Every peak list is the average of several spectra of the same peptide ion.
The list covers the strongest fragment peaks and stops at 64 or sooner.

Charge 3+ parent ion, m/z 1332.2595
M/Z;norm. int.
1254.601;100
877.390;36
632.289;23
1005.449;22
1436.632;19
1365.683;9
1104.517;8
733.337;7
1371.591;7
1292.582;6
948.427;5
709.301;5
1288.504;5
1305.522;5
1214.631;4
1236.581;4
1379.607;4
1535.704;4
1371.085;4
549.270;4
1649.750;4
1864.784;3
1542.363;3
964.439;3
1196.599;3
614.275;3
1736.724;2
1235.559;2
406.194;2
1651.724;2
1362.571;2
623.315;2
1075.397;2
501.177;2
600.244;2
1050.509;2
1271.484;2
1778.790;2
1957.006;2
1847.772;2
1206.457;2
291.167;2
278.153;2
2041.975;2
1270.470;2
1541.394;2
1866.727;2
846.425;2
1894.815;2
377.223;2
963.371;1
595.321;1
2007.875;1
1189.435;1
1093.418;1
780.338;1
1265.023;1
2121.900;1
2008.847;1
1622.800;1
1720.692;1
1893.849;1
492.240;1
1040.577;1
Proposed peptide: KVIDHYENPRN(+0.98)VGSFDNN(+0.98)DENVGSGMVGAPAC(+57.02)GDVMK 20%; else KVIDHYENPRN(+0.98)VGSFDN(+0.98)NDENVGSGMVGAPAC(+57.02)GDVMK 15%; else KVIDHYEN(+0.98)PRNVGSFDNN(+0.98)DENVGSGMVGAPAC(+57.02)GDVMK 15%; else KVIDHYENPRNVGSFDN(+0.98)N(+0.98)DENVGSGMVGAPAC(+57.02)GDVMK 15%
Positional isomers that this scan does not fully resolve.
Ions assigned (first sequence):
y(8): 877.39
y(10): 1005.45
y(15): 1436.63
y(11): 1104.52
y(13): 1292.58
y(9): 948.43
y(6): 709.30
y(14): 1379.61
y(16): 1535.70
y(5): 549.27
y(17): 1649.75
y(12): 1235.56
internal-PAC(+57.02)GD: 501.18
internal-PAC(+57.02)GDV: 600.24
y(18): 1778.79
y(2): 278.15
y(3): 377.22
y(7): 780.34
y(25) 2+: 1265.02
y(20): 2008.85

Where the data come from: Sample species: Escherichia coli. Precursors were fragmented using HCD.